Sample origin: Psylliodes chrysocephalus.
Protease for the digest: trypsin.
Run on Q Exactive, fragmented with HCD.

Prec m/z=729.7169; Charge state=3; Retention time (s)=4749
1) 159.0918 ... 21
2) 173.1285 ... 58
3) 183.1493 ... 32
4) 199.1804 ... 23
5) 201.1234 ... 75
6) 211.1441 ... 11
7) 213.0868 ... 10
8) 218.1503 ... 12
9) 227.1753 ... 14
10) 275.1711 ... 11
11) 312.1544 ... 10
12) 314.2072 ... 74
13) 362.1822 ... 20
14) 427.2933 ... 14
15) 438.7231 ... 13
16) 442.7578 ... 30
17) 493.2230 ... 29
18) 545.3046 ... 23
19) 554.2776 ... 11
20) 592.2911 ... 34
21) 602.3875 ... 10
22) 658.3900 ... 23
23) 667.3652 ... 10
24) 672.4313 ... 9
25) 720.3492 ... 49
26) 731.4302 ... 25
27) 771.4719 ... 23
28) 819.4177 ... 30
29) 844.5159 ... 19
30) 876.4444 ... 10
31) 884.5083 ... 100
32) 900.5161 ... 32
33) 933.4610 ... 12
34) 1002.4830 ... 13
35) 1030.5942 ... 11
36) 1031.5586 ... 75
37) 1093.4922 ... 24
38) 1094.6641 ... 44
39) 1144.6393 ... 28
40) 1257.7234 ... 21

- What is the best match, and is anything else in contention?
  (-17.03)-QHLMVQVGGC(+57.02)PLPDVLELAK 99%

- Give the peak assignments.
  218.1503: y2 | 672.4313: y6 | 884.5083: y8 | 442.7578: y8(2+) | 362.1822: b3 | 493.2230: b4 | 592.2911: b5 | 720.3492: b6 | 819.4177: b7 | 876.4444: b8 | 438.7231: b8(2+) | 933.4610: b9 | 1093.4922: b10 | 201.1234: y2-17 | 314.2072: y3-17 | 183.1493: int(PL-28) | 211.1441: int(PL) | 213.0868: int(PD) | 312.1544: int(PDV) | 667.3652: int(PDVLEL)
Another precursor seems to contribute: TVLIMELINNVAK, charge 2, m/z 729.42; its peaks: 427.2933: b4 | 545.3046: y5 | 658.3900: y6 | 771.4719: y7 | 900.5161: y8 | 1031.5586: y9 | 1144.6393: y10 | 1257.7234: y11